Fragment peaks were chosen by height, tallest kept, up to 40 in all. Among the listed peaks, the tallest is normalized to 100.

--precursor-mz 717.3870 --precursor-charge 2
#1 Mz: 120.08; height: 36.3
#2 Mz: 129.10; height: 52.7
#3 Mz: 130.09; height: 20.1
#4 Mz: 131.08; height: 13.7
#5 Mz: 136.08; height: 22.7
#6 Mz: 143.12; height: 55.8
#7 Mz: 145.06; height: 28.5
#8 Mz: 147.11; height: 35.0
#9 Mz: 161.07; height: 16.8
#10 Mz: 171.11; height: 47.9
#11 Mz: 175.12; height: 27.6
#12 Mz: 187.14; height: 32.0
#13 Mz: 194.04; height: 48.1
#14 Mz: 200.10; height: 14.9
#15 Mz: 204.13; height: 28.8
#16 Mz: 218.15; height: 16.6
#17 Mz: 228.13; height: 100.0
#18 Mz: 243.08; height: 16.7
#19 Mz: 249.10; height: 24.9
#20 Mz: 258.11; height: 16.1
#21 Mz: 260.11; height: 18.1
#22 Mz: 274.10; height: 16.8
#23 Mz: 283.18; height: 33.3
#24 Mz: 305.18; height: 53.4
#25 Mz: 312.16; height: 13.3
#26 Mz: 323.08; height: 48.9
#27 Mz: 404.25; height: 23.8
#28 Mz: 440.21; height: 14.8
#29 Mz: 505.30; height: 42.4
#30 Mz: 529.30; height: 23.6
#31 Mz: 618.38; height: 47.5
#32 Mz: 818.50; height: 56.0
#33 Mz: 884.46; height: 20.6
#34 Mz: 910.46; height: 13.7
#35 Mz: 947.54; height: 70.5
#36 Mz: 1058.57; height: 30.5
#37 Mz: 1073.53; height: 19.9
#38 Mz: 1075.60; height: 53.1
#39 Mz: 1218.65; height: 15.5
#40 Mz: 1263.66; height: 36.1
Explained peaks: [(147.11, "y1"), (204.13, "y2"), (305.18, "y3"), (404.25, "y4"), (505.30, "y5"), (618.38, "y6"), (818.50, "y8"), (947.54, "y9"), (1075.60, "y10"), (1263.66, "y12"), (171.11, "b2"), (228.13, "b3"), (129.10, "y1-H2O"), (130.09, "y1-NH3"), (1058.57, "y10-NH3"), (529.30, "y10-H2O++"), (143.12, "a2"), (258.11, "QE internal"), (260.11, "MQ internal")]
Peptide matches:
1. VAGMQETVLTVTGK | 99%
Calculated mass: 1432.7596 Da | Error: -0.1 ppm | Backbone bonds with an ion: 11 of 13 | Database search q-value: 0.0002

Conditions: Conditions of this sample: strain: H9c2. Enzyme: trypsin. Method used for fragmentation: HCD.